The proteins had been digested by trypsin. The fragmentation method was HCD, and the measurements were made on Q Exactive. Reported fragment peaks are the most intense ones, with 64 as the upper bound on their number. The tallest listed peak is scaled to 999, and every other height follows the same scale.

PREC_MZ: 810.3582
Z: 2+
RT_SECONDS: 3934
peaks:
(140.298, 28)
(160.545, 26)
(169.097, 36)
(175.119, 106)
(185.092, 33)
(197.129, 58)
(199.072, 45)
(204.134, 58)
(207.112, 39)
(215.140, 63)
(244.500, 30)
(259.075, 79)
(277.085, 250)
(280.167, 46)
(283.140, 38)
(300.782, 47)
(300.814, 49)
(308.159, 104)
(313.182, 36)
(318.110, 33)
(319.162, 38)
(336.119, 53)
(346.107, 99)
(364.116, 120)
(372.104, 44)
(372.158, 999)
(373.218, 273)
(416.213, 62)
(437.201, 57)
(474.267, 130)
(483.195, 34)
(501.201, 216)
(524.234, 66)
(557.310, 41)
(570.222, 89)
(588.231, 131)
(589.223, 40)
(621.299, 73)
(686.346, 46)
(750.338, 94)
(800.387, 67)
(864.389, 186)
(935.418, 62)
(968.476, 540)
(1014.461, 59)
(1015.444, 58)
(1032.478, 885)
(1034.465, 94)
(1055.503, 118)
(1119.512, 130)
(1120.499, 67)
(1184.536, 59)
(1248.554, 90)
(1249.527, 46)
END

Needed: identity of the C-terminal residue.
R, that is, arginine.

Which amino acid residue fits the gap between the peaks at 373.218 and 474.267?
Delta = 101.049; match: threonine (T) (residue mass 101.048).

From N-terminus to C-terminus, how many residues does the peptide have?
It has 14 residues.

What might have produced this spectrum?
(pyro)-QLM(ox)ESPANEM(ox)TPTR (99%)

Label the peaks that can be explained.
175.12 y1; 373.22 y3; 474.27 y4; 621.30 y5; 750.34 y6; 864.39 y7; 935.42 y8; 1032.48 y9; 1119.51 y10; 1248.55 y11; 372.16 b3; 501.20 b4; 588.23 b5; 686.35 y6-CH4SO; 800.39 y7-CH4SO; 968.48 y9-CH4SO; 1014.46 y9-H2O; 1015.44 y9-NH3; 207.11 b2-H2O; 308.16 b3-CH4SO; 437.20 b4-CH4SO; 483.20 b4-H2O; 524.23 b5-CH4SO; 570.22 b5-H2O; 197.13 a2; 169.10 int PA; 185.09 int SP; 259.08 int M(ox)E-H2O; 277.09 int M(ox)E; 283.14 int PAN; 346.11 int M(ox)ES-H2O; 364.12 int M(ox)ES

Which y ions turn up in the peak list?
y1, y3, y4, y5, y6, y7, y8, y9, y10 and y11.